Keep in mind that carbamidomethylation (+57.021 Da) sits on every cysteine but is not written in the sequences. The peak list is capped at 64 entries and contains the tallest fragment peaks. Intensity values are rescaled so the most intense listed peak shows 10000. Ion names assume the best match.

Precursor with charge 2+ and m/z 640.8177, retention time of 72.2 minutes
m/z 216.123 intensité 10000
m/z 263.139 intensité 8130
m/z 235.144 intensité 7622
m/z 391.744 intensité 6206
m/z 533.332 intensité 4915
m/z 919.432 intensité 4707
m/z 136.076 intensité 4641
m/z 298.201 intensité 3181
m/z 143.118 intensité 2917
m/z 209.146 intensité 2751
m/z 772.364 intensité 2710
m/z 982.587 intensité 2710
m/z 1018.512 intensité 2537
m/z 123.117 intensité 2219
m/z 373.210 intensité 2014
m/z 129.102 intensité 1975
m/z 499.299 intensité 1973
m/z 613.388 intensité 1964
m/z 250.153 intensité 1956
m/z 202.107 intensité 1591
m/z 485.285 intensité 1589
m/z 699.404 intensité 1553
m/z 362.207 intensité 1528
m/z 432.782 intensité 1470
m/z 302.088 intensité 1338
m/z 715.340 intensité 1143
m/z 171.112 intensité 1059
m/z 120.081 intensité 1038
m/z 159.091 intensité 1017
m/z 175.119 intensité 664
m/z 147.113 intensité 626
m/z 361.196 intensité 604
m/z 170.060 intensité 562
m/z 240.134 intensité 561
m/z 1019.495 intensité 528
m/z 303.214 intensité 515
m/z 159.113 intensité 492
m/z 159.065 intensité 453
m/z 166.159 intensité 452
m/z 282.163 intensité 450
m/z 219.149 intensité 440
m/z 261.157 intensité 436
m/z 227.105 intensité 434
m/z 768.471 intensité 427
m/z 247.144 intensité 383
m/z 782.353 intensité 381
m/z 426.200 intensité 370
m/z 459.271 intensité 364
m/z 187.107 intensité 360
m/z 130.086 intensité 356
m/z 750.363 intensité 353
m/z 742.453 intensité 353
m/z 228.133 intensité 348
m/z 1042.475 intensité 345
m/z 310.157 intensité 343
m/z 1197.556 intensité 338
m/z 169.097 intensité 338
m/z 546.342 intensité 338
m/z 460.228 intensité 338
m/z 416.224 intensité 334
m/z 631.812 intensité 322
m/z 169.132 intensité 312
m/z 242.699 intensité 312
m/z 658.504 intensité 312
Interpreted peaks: {"120.08": "imm(F)", "129.10": "y(1)-H2O", "130.09": "y(1)-NH3", "136.08": "imm(Y)", "147.11": "y(1)", "235.14": "a(2)", "263.14": "b(2)", "362.21": "b(3)", "373.21": "y(3)", "460.23": "y(8) 2+", "631.81": "parent-H2O 2+", "715.34": "y(6)", "772.36": "y(7)", "919.43": "y(8)", "1018.51": "y(9)"}
Match: VYVFGPNMPEK - very high, 99%
Elemental formula: C60H89N13O16S; Theoretical neutral mass: 1279.6271 Da; Intensity explained: 39%; Backbone bonds with an ion: 6 of 10; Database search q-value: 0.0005; Measured neutral mass: 1279.621 Da; Order not fixed by the main ion series: V1-Y2, P6-M8, P9-E10

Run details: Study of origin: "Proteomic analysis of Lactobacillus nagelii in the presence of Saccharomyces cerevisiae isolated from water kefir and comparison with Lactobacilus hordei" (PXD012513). Enzyme: trypsin. Acquired on Q Exactive HF with HCD.